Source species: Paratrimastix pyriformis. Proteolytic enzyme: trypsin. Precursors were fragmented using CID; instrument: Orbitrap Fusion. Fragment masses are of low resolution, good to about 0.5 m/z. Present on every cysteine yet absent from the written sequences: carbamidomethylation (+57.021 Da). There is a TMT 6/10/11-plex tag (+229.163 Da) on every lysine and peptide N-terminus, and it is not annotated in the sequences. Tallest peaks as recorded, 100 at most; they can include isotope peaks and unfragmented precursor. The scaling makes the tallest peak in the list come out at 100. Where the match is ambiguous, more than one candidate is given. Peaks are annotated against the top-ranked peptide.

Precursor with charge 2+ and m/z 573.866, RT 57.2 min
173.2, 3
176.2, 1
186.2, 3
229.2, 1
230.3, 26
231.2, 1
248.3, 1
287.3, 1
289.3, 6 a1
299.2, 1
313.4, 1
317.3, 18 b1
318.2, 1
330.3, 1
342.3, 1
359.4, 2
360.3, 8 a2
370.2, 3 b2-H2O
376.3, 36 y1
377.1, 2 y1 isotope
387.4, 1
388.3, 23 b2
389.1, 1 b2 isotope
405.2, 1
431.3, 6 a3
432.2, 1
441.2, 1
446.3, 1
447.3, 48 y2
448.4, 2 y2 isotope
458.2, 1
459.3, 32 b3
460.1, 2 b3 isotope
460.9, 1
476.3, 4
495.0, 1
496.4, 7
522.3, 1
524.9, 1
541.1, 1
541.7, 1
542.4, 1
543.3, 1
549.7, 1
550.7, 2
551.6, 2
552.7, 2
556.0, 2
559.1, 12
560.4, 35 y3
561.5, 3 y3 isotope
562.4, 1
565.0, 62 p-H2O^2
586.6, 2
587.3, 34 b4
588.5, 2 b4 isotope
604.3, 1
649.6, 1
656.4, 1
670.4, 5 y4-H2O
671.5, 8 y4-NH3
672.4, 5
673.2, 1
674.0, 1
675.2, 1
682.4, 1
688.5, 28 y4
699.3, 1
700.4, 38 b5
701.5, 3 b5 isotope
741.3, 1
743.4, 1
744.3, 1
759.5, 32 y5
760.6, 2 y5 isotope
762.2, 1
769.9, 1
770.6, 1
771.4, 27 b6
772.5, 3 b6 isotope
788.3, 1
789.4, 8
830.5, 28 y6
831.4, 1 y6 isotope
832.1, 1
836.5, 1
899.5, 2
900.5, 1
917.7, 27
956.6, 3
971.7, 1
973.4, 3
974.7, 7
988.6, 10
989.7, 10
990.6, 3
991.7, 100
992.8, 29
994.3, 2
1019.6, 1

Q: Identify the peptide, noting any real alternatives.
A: SAAQLAK (99%)

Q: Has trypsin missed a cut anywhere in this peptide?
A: The peptide contains none.